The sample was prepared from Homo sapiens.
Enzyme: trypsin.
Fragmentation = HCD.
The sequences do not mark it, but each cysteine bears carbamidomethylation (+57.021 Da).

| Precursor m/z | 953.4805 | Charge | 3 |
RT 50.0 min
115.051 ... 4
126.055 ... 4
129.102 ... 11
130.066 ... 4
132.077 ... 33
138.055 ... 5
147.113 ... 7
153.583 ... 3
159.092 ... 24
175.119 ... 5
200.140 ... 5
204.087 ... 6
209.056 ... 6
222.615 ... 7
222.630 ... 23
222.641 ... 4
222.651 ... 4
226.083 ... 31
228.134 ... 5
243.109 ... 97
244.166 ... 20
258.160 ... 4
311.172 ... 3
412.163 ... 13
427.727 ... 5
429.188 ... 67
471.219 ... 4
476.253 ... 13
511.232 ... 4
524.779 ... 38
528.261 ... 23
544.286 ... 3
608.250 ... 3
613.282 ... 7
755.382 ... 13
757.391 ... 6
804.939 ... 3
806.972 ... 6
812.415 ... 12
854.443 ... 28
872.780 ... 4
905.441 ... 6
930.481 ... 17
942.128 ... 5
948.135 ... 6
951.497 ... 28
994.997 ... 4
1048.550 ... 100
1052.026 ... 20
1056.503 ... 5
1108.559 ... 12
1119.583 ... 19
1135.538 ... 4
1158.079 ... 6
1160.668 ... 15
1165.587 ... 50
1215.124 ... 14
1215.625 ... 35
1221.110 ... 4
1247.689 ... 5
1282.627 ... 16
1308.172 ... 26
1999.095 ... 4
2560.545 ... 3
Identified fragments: [(147.11, "y1 +K"), (244.17, "y2 +P"), (757.39, "y7"), (854.44, "y8 +P"), (427.73, "y8²⁺"), (951.50, "y9 +P"), (476.25, "y9²⁺"), (1048.55, "y10 +P"), (524.78, "y10²⁺"), (1119.58, "y11 +A"), (1247.69, "y12 +K"), (930.48, "y17²⁺"), (995.00, "y18²⁺ +E"), (1052.03, "y19²⁺ +N"), (1108.56, "y20²⁺ +L"), (1165.59, "y21²⁺ +N"), (1215.12, "y22²⁺ +V"), (1308.17, "y23²⁺ +W"), (243.11, "b2 +NQ"), (429.19, "b3 +W"), (528.26, "b4 +V"), (755.38, "b6 +NL"), (905.44, "b15²⁺"), (129.10, "y1-H2O"), (222.62, "y4-H2O²⁺"), (226.08, "b2-NH3"), (412.16, "b3-NH3"), (511.23, "b4-NH3"), (200.14, "internal KA"), (228.13, "internal NL"), (471.22, "internal NLNE"), (613.28, "internal PEEEK"), (159.09, "Imm-W"), (1215.63, "y22²⁺ 13C")]
Candidate: NQWVNLNEPEEEKKAPPPPPTSMPK at M+1
Posterior probability: 90%
Other candidates: -
Mods: none; Chemical formula: C127H197N33O40S; Theoretical neutral mass: 2856.4116 Da; Explained intensity: 78%; Bond coverage: 15 of 24; From protein: Protein transport protein Sec16A (SEC16A, O15027); Position in protein: 2138-2162; Species: Homo sapiens; Precursor neutral mass: 2857.420 Da (M+1 peak); Order not fixed by the main ion series: N1-Q2, P9-K13, P19-M23